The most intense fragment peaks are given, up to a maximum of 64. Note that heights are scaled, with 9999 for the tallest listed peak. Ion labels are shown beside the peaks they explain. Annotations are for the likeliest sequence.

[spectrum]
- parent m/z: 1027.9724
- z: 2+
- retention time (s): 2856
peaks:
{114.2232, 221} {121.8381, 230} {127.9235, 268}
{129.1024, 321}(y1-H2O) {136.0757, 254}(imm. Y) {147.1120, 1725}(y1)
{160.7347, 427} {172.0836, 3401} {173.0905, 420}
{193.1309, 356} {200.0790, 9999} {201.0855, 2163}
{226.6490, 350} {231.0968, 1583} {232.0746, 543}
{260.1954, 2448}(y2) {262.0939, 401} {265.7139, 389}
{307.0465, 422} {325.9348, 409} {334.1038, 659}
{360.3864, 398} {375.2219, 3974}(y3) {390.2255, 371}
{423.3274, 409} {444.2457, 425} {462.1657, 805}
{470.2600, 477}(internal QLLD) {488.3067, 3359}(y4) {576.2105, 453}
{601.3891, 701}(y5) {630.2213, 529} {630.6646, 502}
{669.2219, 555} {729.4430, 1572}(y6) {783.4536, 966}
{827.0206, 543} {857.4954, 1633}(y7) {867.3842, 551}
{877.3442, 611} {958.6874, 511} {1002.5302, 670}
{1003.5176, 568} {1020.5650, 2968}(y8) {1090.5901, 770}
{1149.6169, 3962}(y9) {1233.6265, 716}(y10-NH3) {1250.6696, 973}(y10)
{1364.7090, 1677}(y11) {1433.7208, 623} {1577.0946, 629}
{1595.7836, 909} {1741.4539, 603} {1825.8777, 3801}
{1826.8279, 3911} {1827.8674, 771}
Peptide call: [+43.0058]-ETEC[+57.0215]QNTEYQQLLDIK
Confidence: confident
PTMs: carbamylation on the N-terminus and carbamidomethylation on C4; Formula: C85H135N23O34S; Theoretical neutral mass: 2053.9263 Da; Mass error: +1.9 ppm; Bond coverage: 11 of 15; From protein: Keratin, type I cytoskeletal 10 (KRT10, P13645)

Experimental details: Organism: Homo sapiens. The spectra were recorded with HCD fragmentation.